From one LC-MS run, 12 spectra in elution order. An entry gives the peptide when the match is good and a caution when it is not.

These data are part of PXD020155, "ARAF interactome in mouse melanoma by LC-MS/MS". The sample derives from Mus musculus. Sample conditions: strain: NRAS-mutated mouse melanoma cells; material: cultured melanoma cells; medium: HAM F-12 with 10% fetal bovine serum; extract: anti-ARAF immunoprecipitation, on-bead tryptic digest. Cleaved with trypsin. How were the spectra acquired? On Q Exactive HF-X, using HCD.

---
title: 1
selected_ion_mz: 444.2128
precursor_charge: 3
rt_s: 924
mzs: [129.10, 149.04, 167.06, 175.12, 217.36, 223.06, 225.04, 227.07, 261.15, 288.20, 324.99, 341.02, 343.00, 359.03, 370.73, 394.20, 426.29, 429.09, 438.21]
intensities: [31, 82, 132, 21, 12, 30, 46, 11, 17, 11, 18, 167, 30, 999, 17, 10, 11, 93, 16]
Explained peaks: 129.10 y1-18 | 227.07 b2-18 | 261.15 y2 | 394.20 y7^2+ | 438.21 precursor-18^3+
Best match: EDGNKPGKEDNK
Chance of being right: 60%
Close rivals: other [40%]

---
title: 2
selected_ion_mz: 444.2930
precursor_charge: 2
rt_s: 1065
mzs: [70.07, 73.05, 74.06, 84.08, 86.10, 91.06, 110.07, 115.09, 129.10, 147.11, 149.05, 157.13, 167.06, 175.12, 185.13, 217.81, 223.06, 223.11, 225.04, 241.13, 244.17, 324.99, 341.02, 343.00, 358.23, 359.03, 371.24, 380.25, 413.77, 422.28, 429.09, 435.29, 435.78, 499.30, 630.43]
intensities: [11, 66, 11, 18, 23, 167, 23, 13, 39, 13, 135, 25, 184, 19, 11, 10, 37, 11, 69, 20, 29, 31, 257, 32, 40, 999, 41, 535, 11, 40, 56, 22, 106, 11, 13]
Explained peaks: 74.06 a1 | 84.08 K-17 immonium | 86.10 L/I immonium | 129.10 y1-18 | 147.11 y1 | 241.13 b2-17 | 371.24 b6^2+ | 435.29 precursor-18^2+ | 435.78 precursor-17^2+ | 630.43 y5
Best match: TRTLLRK
Chance of being right: 85%
Close rivals: other [15%]
Theoretical neutral mass: 886.5712 Da
Intensity explained: 10%
Backbone bonds with an ion: 2 of 6

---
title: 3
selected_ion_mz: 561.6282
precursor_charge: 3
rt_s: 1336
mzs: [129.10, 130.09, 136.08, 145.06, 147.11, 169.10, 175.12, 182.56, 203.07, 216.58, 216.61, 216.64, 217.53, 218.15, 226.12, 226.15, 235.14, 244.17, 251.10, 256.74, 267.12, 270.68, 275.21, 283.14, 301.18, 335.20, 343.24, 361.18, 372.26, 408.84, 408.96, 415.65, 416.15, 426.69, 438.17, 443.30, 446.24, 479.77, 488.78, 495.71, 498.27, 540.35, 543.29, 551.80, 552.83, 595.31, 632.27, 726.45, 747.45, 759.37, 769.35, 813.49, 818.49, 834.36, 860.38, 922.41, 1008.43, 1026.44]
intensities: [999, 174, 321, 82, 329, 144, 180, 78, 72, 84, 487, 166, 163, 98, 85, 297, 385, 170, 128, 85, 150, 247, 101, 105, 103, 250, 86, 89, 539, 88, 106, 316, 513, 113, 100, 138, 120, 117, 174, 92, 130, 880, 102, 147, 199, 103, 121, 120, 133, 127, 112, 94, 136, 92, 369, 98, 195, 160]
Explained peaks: 129.10 y1-18 | 130.09 y1-17 | 147.11 y1 | 270.68 y5^2+ | 275.21 y2 | 372.26 y3 | 426.69 b8-18^2+ | 443.30 y4 | 540.35 y5 | 726.45 y7 | 769.35 b7 | 813.49 y8 | 1026.44 b10-18
Best match: SQHTVDTTSSVPAPKK
Chance of being right: 99%
Theoretical neutral mass: 1681.8635 Da
Intensity explained: 35%
Backbone bonds with an ion: 8 of 15

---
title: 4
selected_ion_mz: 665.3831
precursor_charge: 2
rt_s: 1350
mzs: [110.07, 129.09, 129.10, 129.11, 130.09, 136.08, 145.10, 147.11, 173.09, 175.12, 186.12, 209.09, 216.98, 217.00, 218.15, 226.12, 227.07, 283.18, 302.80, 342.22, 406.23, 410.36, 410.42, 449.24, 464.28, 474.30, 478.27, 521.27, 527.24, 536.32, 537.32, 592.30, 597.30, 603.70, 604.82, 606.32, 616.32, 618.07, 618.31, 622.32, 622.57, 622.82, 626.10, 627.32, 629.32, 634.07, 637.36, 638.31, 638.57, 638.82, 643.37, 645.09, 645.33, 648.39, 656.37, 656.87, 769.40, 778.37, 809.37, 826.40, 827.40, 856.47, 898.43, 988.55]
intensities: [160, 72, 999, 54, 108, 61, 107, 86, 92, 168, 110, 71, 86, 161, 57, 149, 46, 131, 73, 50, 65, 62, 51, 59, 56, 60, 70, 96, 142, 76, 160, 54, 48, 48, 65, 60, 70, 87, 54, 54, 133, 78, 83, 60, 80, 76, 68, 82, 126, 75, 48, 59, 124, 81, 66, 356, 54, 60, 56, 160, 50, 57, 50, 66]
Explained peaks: 129.11 R immonium | 175.12 y1 | 186.12 b2 | 342.22 b3 | 474.30 y4 | 478.27 b9^2+ | 656.37 precursor-18^2+ | 656.87 precursor-17^2+ | 856.47 b8 | 988.55 y9
Best match: KGRSAINEVVTR
Chance of being right: 90%
Theoretical neutral mass: 1328.7524 Da
Intensity explained: 16%
Backbone bonds with an ion: 5 of 11

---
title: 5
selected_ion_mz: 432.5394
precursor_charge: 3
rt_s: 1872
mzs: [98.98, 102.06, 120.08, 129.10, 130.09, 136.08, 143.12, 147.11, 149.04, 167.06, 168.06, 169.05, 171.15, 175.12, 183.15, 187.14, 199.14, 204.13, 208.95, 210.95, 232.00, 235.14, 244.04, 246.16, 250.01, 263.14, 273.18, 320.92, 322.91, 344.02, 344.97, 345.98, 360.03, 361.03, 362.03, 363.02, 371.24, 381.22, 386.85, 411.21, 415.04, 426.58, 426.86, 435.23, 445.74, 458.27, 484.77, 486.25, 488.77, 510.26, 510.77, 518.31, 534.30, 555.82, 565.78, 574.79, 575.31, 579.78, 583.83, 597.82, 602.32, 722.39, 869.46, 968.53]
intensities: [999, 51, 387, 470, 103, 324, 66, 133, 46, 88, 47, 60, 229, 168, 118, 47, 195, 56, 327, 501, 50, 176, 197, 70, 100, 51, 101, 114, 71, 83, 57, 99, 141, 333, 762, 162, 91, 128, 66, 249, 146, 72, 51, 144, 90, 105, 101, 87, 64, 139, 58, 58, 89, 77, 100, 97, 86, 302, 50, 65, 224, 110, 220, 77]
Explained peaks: 102.06 E immonium | 120.08 F immonium | 175.12 y1 | 371.24 y3 | 381.22 y6^2+ | 411.21 precursor-64^3+ | 426.86 precursor-17^3+ | 445.74 y7^2+ | 458.27 y4 | 510.26 y8^2+ | 565.78 y9-18^2+ | 574.79 y9^2+
Best match: M(ox)EEEFRSPVR
Chance of being right: 90%
Theoretical neutral mass: 1294.5976 Da
Intensity explained: 16%
Backbone bonds with an ion: 7 of 9

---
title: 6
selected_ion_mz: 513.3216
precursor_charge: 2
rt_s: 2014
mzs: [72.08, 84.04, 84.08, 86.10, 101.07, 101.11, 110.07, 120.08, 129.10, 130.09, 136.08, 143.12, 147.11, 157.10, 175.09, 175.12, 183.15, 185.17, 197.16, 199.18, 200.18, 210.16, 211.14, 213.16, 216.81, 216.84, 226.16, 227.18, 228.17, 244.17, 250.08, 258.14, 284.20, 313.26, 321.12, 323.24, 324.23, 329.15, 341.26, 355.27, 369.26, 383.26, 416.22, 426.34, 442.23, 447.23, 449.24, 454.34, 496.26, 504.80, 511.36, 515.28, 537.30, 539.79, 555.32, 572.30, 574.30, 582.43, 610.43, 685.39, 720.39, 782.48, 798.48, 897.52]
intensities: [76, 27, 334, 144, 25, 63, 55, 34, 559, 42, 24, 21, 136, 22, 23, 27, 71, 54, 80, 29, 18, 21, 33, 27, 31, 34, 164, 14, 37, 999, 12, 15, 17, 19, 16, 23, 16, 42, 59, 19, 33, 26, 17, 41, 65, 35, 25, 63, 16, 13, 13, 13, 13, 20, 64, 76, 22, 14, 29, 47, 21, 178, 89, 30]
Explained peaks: 72.08 V immonium | 84.08 K-17 immonium | 86.10 L/I immonium | 101.11 a1 | 129.10 y1-18 | 130.09 y1-17 | 147.11 y1 | 157.10 internal GV | 185.17 internal VL-28 | 199.18 internal LL-28 | 200.18 a2 | 210.16 b2-18 | 211.14 b2-17 | 213.16 internal VL | 226.16 y2-18 | 227.18 internal LL | 228.17 b2 | 244.17 y2 | 258.14 y5^2+ | 284.20 internal LLG | 313.26 a3 | 323.24 b3-18 | 324.23 b3-17 | 329.15 internal GVGD | 341.26 b3 | 383.26 internal VLLG | 416.22 y4 | 426.34 a4 | 454.34 b4 | 511.36 b5 | 515.28 y5 | 572.30 y6 | 582.43 a6 | 610.43 b6 | 685.39 y7 | 782.48 b8 | 798.48 y8
Best match: KVLLGVGDPK
Chance of being right: 99%
Theoretical neutral mass: 1024.6281 Da
Intensity explained: 81%
Backbone bonds with an ion: 7 of 9

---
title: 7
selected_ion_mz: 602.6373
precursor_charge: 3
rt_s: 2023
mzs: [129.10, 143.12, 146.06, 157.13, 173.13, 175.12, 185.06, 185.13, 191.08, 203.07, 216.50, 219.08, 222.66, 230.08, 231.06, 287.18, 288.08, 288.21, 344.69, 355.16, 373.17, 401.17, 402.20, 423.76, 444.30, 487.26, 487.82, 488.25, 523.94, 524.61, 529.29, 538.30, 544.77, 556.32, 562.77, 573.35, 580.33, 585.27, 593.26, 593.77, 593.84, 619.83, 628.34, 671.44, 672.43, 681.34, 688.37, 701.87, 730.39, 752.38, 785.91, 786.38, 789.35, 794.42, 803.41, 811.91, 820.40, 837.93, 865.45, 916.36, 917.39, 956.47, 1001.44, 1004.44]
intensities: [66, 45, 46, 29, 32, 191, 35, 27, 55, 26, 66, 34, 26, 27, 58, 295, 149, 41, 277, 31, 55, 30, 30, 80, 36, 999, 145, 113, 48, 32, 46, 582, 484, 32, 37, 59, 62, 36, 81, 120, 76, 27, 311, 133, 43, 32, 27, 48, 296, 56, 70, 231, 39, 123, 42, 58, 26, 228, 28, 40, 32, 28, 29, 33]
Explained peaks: 175.12 y1 | 191.08 a2 | 219.08 b2 | 487.26 y13^3+ | 585.27 internal PSERD | 619.83 y11-17^2+ | 628.34 y11^2+ | 701.87 y12^2+ | 730.39 y13^2+ | 785.91 y14-17^2+ | 794.42 y14^2+ | 837.93 y15^2+
Best match: MSQGFPSERDPSALKR
Chance of being right: 90%
Theoretical neutral mass: 1804.8890 Da
Intensity explained: 36%
Backbone bonds with an ion: 6 of 15

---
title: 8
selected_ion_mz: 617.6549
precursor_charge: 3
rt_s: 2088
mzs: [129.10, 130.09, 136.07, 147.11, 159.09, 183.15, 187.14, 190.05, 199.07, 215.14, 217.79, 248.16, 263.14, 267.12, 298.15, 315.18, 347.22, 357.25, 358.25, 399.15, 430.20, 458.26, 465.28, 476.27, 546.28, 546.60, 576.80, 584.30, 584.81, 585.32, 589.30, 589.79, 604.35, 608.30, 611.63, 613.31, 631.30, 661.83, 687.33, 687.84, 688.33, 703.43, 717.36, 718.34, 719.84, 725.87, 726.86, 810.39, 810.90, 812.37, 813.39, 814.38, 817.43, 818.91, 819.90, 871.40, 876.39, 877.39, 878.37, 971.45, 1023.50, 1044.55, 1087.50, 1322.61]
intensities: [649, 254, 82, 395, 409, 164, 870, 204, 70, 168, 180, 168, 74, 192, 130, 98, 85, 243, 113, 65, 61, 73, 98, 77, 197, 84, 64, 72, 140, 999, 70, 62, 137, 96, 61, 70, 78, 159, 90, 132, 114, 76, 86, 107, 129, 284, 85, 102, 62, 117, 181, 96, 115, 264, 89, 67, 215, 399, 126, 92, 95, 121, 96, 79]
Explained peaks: 129.10 y1-18 | 130.09 y1-17 | 147.11 y1 | 159.09 W immonium | 187.14 a2 | 215.14 b2 | 248.16 y2 | 347.22 y3 | 458.26 y4-18 | 476.27 y4 | 546.28 y14^3+ | 661.83 y12^2+ | 688.33 b12^2+ | 703.43 y6 | 717.36 y13-17^2+ | 725.87 y13^2+ | 810.39 y14-17^2+ | 818.91 y14^2+
Best match: TLWKDDSSTNVKEVTK
Chance of being right: 99%
Theoretical neutral mass: 1849.9422 Da
Intensity explained: 42%
Backbone bonds with an ion: 8 of 15

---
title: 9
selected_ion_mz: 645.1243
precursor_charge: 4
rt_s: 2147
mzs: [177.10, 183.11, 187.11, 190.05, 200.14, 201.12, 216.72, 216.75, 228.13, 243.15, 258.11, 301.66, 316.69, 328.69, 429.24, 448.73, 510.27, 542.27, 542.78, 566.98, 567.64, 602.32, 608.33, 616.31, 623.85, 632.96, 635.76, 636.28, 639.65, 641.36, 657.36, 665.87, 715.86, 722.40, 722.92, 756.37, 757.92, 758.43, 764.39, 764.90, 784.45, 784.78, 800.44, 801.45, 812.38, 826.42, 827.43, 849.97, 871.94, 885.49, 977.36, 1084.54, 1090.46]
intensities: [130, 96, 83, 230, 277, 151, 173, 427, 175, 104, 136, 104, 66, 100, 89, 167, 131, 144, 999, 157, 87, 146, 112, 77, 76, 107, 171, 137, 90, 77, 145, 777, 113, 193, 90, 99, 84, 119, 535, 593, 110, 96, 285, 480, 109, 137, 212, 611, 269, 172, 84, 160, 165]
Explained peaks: 200.14 a2 | 228.13 b2 | 301.66 y6^2+ | 566.98 y16^3+ | 602.32 y6 | 608.33 y11-18^2+ | 657.36 y12-17^2+ | 665.87 y12^2+ | 722.40 y13^2+ | 757.92 y14^2+ | 801.45 y15^2+ | 849.97 y16^2+ | 885.49 y17^2+
Best match: NLNKPIKAPSALPPRLQHPSSGVR
Chance of being right: 90%
Theoretical neutral mass: 2576.4663 Da
Intensity explained: 32%
Backbone bonds with an ion: 8 of 23

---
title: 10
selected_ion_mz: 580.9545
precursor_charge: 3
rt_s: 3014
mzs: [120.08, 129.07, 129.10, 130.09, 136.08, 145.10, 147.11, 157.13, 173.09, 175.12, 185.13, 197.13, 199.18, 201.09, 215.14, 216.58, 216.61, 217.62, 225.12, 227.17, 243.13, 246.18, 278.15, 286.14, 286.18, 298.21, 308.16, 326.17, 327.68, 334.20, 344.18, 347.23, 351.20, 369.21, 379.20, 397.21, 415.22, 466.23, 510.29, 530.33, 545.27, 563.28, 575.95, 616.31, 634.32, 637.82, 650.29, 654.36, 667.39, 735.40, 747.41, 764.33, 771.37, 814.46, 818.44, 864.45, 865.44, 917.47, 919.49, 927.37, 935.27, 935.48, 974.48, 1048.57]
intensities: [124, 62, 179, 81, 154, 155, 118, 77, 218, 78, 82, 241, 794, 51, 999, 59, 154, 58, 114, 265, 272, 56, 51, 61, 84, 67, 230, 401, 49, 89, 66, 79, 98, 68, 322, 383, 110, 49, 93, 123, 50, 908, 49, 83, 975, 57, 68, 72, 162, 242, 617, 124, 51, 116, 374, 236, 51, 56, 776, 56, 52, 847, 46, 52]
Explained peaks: 120.08 F immonium | 136.08 Y immonium | 175.12 y1 | 334.20 y5^2+ | 530.33 y4 | 650.29 b5 | 667.39 y5 | 764.33 b6 | 814.46 y6
Best match: RDYSQNYFHEILR
Chance of being right: 90%
Theoretical neutral mass: 1739.8380 Da
Intensity explained: 8%
Backbone bonds with an ion: 6 of 12
Likely interfering peptide: EITALAPSTMK (2+), giving 147.11 y1 | 243.13 b2 | 278.15 y2 | 344.18 b3 | 379.20 y3 | 415.22 b4 | 466.23 y4 | 563.28 y5 | 634.32 y6 | 747.41 y7 | 818.44 y8 | 919.49 y9

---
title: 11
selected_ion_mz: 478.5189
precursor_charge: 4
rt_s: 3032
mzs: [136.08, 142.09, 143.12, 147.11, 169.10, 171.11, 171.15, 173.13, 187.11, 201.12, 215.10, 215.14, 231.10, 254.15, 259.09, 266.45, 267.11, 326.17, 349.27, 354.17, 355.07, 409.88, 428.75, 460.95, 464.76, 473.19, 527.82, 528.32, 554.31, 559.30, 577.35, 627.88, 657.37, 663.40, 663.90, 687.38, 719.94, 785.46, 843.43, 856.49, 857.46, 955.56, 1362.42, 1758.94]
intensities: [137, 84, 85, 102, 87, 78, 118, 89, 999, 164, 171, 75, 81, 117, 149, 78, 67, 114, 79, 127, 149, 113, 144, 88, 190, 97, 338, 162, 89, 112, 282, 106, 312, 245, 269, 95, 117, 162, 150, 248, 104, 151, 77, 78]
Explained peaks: 143.12 internal VA-28 | 147.11 y1 | 171.11 internal VA | 173.13 internal TV-28 | 187.11 a2 | 201.12 internal TV | 215.10 b2 | 231.10 internal EE-28 | 259.09 internal EE | 428.75 y7^2+ | 473.19 b4 | 527.82 y9^2+ | 577.35 y10^2+ | 627.88 y11^2+ | 657.37 y5 | 663.40 y12^2+ | 663.90 y12^2+ isotope | 719.94 y13^2+ | 785.46 y6 | 856.49 y7 | 955.56 y8
Best match: DVEEIATVVVAKPRQEK
Chance of being right: 99%
Theoretical neutral mass: 1910.0473 Da
Intensity explained: 64%
Backbone bonds with an ion: 11 of 16

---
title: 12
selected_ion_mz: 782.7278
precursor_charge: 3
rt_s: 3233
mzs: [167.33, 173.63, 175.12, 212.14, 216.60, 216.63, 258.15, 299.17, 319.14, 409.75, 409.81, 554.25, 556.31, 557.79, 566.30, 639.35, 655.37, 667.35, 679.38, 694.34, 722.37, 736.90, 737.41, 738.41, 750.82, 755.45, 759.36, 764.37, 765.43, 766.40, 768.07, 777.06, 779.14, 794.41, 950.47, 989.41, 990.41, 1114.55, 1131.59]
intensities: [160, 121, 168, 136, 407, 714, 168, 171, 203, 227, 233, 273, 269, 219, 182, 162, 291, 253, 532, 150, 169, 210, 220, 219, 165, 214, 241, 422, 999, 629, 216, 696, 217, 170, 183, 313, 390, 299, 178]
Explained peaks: 175.12 y1 | 557.79 y10-17^2+ | 566.30 y10^2+ | 679.38 y12^2+ | 736.90 y13^2+ | 759.36 b7 | 777.06 precursor-17^3+ | 794.41 y14^2+ | 989.41 b9 | 1114.55 y10-17 | 1131.59 y10
Best match: RAVETSDDDLIPFGDRPTVSR
Chance of being right: 90%
Theoretical neutral mass: 2345.1612 Da
Intensity explained: 29%
Backbone bonds with an ion: 5 of 20